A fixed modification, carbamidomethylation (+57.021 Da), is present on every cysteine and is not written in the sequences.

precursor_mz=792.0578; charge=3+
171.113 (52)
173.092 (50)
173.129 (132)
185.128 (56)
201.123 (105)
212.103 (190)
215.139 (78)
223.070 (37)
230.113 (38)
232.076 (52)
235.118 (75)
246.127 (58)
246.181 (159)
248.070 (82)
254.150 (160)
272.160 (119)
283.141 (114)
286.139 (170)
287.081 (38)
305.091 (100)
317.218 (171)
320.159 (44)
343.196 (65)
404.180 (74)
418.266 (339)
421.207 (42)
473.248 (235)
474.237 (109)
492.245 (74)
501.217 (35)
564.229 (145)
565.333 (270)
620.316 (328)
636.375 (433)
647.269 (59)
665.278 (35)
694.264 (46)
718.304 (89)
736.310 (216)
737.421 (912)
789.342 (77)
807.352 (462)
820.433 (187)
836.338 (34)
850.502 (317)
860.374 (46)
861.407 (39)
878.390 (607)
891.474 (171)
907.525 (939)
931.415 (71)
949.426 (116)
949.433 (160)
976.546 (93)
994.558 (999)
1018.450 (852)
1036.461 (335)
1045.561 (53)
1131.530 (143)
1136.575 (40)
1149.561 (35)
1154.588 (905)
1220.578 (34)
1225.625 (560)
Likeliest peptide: LGDYDTAAAASLACSGLTAFTAVK (confidence 99%)
Calculated monoisotopic mass: 2373.1522 Da
Precursor mass error: -0.3 ppm
Intensity explained: 84%
Cleavages seen: 20 of 23
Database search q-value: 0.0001
From protein: NAD-dependent alcohol dehydrogenase (adh2, A0A060HK42)
Position in protein: 148-171
Order not shown by the fragments: L1-G2, Y4-D5, V23-K24
Ion assignments:
mz,ion
246.181,y2 +VK
317.218,y3 +A
418.266,y4 +T
565.333,y5 +F
636.375,y6 +A
737.421,y7 +T
850.502,y8 +L
907.525,y9 +G
994.558,y10 +S
1154.588,y11 +C
1225.625,y12 +A
171.113,b2 +LG
286.139,b3 +D
564.229,b5 +YD
665.278,b6 +T
736.310,b7 +A
807.352,b8 +A
878.390,b9 +A
949.426,b10 +A
1036.461,b11 +S
1220.578,b13 +LA
201.123,y4-NH3^2
976.546,y10-H2O
1136.575,y11-H2O
647.269,b6-H2O
718.304,b7-H2O
789.342,b8-H2O
860.374,b9-H2O
931.415,b10-H2O
1018.450,b11-H2O
1131.530,b12-H2O
173.092,int(TA)
185.128,int(LA)
212.103,int(AAS-H2O)
215.139,int(LT)
230.113,int(AAS)
232.076,int(AC)
248.070,int(CS)
254.150,int(ASL-H2O)
272.160,int(ASL)
287.081,int(CSG-H2O)
305.091,int(CSG)
320.159,int(TAF)
343.196,int(AASL)
421.207,int(TAFT)

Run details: The sample comes from Nitrososphaera viennensis EN76. Recorded for this sample: strain: EN76; material: cells; treatment: copper limitation (TETA chelator); time: 13 days; extract: TRIzol protein extract. Protease for the digest: trypsin. These spectra were measured on Q Exactive Plus. Note that fragments of known charge are reported as if singly charged.